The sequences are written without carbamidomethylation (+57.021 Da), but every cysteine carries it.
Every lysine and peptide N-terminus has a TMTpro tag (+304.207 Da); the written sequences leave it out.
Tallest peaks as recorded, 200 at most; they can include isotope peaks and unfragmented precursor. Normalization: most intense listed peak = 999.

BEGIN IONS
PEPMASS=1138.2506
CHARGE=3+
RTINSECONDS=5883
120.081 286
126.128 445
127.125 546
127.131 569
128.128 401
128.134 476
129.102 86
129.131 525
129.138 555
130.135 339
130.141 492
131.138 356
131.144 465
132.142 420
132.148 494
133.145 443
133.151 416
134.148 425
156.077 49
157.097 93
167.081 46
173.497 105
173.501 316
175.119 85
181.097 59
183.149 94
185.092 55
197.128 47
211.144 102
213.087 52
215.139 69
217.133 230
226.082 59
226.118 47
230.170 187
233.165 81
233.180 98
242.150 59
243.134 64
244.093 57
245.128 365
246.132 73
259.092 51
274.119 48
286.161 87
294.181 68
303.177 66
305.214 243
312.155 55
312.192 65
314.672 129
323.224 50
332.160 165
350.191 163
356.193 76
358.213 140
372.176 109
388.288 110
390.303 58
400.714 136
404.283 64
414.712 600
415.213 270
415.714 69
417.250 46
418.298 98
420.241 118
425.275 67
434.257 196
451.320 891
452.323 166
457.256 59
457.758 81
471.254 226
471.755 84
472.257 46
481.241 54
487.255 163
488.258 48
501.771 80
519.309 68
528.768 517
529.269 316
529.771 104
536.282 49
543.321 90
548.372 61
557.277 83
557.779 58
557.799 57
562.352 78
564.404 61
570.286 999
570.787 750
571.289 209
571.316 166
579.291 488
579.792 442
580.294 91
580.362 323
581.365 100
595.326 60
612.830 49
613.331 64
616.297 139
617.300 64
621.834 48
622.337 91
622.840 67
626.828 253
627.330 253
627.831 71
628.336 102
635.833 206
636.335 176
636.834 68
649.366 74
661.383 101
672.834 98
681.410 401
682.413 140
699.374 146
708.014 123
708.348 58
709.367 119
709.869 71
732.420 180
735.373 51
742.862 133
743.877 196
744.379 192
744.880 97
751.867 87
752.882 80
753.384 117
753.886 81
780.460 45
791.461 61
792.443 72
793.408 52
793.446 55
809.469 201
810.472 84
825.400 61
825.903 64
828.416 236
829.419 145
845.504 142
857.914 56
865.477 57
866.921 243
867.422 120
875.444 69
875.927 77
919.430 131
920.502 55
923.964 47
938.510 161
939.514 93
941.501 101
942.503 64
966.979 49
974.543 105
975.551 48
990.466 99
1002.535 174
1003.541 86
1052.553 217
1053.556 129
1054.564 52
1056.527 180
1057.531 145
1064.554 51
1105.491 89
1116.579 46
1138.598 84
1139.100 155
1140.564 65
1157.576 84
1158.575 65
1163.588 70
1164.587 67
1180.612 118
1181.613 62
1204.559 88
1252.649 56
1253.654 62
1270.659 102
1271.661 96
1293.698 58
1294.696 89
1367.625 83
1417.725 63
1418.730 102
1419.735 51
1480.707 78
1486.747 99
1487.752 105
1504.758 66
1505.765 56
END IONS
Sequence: EHGAEIDTLFSPFIEELQNEQTEK (confidence 99%)
Chemical formula: C139[13C]14H236N32[15N]4O51
Theoretical neutral mass: 3411.7331 Da
Backbone bonds with an ion: 19 of 23
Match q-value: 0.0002
Observed mass: 3411.730 Da
Order taken from the database: P12-E16
Peak assignments: immonium F (120.081); reporter ion (126.128); reporter ion (127.125); reporter ion (127.131); reporter ion (128.128); reporter ion (128.134); reporter ion (129.131); reporter ion (129.138); reporter ion (130.135); reporter ion (130.141); reporter ion (131.138); reporter ion (131.144); reporter ion (132.142); reporter ion (132.148); reporter ion (133.145); reporter ion (133.151); reporter ion (134.148); internal SP-CO (157.097); internal SP-H2O (167.081); internal SP (185.092); internal TL-H2O (197.128); internal TL (215.139); internal PF-CO (217.133); internal NE-H2O (226.082); internal LQ (242.150); internal EI (243.134); internal NE (244.093); internal PF (245.128); internal PF M+1 (246.132); internal EE (259.092); b2²⁺ (286.161); whole tag (305.214); b3²⁺ (314.672); internal FSP (332.160); b4²⁺ (350.191); internal LQN (356.193); internal PFI (358.213); internal IEE (372.176); b5²⁺ (414.712); b5²⁺ M+1 (415.213); b5²⁺ M+2 (415.714); b1 (434.257); y1 (451.320); y1 M+1 (452.323); b6²⁺ (471.254); b6²⁺ M+1 (471.755); b6²⁺ M+2 (472.257); internal PFIE (487.255); internal PFIE M+1 (488.258); b7²⁺ (528.768); b7²⁺ M+1 (529.269); b7²⁺ M+2 (529.771); a2 (543.321); y2-H2O (562.352); b8-H2O²⁺ (570.286); b8-H2O²⁺ M+1 (570.787); b8-H2O²⁺ M+2 (571.289); b2 (571.316); b8²⁺ (579.291); b8²⁺ M+1 (579.792); b8²⁺ M+2 (580.294); y2 (580.362); y2 M+1 (581.365); internal PFIEE (616.297); internal PFIEE M+1 (617.300); b9-H2O²⁺ (626.828); b9-H2O²⁺ M+1 (627.330); b9-H2O²⁺ M+2 (627.831); b9-H2O²⁺ M+3 (628.336); b9²⁺ (635.833); b9²⁺ M+1 (636.335); b9²⁺ M+2 (636.834); y3 (681.410); y3 M+1 (682.413); b4 (699.374); b10²⁺ (709.367); b10²⁺ M+1 (709.869); b11-H2O²⁺ (743.877); b11-H2O²⁺ M+1 (744.379); b11-H2O²⁺ M+2 (744.880); b11²⁺ (752.882); b11²⁺ M+1 (753.384); b11²⁺ M+2 (753.886); y4-H2O (791.461); y4-NH3 (792.443); y4-NH3 M+1 (793.446); y4 (809.469); y4 M+1 (810.472); b5 (828.416); b5 M+1 (829.419); y5-H2O (920.502); y5 (938.510); y5 M+1 (939.514); b6 (941.501); b6 M+1 (942.503); y6 (1052.553); y6 M+1 (1053.556); y6 M+2 (1054.564); b7 (1056.527); b7 M+1 (1057.531); b8 (1157.576); b8 M+1 (1158.575); y7-NH3 (1163.588); y7-NH3 M+1 (1164.587); y7 (1180.612); y7 M+1 (1181.613); b9-H2O (1252.649); b9-H2O M+1 (1253.654); b9 (1270.659); b9 M+1 (1271.661); y8 (1293.698); y8 M+1 (1294.696); b10 (1417.725); b10 M+1 (1418.730); b10 M+2 (1419.735); b11-H2O (1486.747); b11-H2O M+1 (1487.752); b11 (1504.758); b11 M+1 (1505.765)

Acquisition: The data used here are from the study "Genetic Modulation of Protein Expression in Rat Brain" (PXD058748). The sample under study is from Rattus norvegicus. Sample conditions: material: whole brain. Digestion was done with trypsin. How were the spectra acquired? On Orbitrap Fusion, using HCD.